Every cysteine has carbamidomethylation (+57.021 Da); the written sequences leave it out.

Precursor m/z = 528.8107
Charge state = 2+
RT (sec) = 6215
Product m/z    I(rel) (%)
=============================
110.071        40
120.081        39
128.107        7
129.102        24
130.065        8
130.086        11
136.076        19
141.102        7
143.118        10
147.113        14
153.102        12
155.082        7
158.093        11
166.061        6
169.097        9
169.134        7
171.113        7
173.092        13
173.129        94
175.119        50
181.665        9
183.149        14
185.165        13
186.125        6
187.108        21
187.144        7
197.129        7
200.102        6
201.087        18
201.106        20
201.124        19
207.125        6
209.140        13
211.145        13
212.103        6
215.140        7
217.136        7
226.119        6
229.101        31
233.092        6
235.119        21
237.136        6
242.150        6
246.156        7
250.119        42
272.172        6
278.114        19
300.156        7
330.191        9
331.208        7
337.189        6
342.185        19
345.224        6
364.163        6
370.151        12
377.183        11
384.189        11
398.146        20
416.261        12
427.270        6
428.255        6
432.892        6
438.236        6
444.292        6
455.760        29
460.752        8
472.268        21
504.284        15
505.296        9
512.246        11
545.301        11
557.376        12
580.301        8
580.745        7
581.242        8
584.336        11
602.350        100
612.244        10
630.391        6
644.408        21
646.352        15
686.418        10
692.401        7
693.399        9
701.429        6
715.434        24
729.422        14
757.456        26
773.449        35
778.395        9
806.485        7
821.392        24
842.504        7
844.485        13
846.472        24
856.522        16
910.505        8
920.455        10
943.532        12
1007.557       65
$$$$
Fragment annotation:
- y1, 147.113
- y5, 505.296
- y6, 602.350
- y7, 715.434
- y8, 846.472
- y9, 943.532
- y9^2, 472.268
- b2, 211.145
- b3, 342.185
- b9, 910.505
- y1-H2O, 129.102
- y1-NH3, 130.086
- y6-H2O, 584.336
- a2, 183.149
Candidate: LPMIPGTSLK (near certain)
PTMs: none; Elemental formula: C48H85N11O13S; Mass error: +1.8 ppm; Backbone bonds with an ion: 6 of 9; Protein: CRISPR system Cms endoribonuclease Csm3 (csm3, P9WJF9); Position in protein: 46-55; Order taken from the database: G6-L9
Apparently also in the isolation window: VAGKPAPALMTEAVAR, 3+, precursor 527.96. Ions: b2 171.113, y1 175.119, y2 246.156, y3 345.224, y4 416.261, y5 545.301, y6 646.352

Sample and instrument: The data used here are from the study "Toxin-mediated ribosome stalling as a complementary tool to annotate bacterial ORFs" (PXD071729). Species: Mycobacterium tuberculosis H37Rv. Protease for the digest: trypsin. Acquisition instrument: Orbitrap Eclipse.